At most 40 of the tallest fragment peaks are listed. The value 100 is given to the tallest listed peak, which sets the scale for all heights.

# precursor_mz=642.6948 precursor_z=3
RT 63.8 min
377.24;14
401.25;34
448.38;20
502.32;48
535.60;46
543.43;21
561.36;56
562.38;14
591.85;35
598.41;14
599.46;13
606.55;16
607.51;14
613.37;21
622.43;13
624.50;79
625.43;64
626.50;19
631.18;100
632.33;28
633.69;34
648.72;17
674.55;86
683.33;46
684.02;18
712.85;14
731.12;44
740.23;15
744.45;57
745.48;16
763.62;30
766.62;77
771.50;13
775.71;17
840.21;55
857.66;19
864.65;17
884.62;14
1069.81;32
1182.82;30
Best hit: TGAFALPILNALLETPQ[Deamidated]R, probability 90%
Modified residues: deamidation on Q17
Monoisotopic mass: 1925.0622 Da
Intensity explained: 57%
Protein match: Probable ATP-dependent RNA helicase DDX47 (DDX47, Q9H0S4)
Position in protein: 75-92
Peak labels:
ion	m/z
b4	377.24
y3	401.25
b5	448.38
y4	502.32
b11++	535.60
b6-H2O	543.43
b6	561.36
b6 isotope	562.38
b12++	591.85
y5-H2O	613.37
y5	631.18
y5 isotope	632.33
b13++	648.72
y12++	683.33
b14++	712.85
y13++	740.23
y6	744.45
y6 isotope	745.48
b15++	763.62
b8	771.50
y14++	775.71
y7	857.66
b9 or y16++	884.62
b11	1069.81
b12	1182.82

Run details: Sample organism: Homo sapiens. Conditions of this sample: strain: HEK293T; material: cells; treatment: bait: MALAT1-targeting guide RNA; method: CARPID proximity labelling, LC-MS/MS. The digesting enzyme was trypsin. Low-resolution MS/MS; allow 0.5 m/z on fragment masses.